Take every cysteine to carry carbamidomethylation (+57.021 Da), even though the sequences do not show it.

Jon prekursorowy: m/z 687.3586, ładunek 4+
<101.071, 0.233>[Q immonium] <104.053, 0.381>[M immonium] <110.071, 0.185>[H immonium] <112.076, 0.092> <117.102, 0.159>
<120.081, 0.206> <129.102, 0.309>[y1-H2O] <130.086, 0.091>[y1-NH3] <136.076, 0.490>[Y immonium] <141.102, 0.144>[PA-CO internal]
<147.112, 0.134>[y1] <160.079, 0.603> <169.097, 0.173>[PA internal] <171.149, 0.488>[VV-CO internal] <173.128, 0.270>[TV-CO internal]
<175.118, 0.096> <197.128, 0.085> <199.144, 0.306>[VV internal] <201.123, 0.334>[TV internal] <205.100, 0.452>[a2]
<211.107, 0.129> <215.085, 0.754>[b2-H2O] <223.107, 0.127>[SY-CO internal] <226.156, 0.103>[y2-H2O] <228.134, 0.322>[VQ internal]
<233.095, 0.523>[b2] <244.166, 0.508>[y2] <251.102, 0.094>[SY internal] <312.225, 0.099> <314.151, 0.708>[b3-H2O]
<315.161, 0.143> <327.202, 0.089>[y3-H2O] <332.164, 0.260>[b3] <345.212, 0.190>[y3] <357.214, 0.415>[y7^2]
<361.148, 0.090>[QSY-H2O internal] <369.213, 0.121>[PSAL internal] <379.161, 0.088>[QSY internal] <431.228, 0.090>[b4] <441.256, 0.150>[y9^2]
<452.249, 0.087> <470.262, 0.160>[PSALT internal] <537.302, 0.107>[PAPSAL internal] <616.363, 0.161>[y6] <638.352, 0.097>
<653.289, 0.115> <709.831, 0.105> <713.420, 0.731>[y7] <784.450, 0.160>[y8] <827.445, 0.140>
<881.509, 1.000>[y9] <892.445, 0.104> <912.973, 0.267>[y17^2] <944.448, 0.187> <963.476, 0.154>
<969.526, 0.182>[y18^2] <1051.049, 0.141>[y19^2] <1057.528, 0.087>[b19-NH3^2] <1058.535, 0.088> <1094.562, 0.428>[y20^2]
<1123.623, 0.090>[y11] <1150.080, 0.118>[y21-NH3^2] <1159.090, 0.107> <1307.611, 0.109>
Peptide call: MTVVQSYLGDTHYKEIPAPSALTPK
Estimated confidence: 0.99
Formula: C124H196N30O38S
Error: +0.2 ppm
Matched intensity: 81%
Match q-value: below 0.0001
Species: Mus musculus
Residues whose order the peaks leave open: M1-T2, G9-K14, E15-I16, S20-L22

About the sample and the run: In terms of species, the sample is from Mus musculus. Sample conditions: genotype: wild type; material: forebrain; extract: integral membrane fraction (carbonate-extracted); time: adult. Digest: trypsin.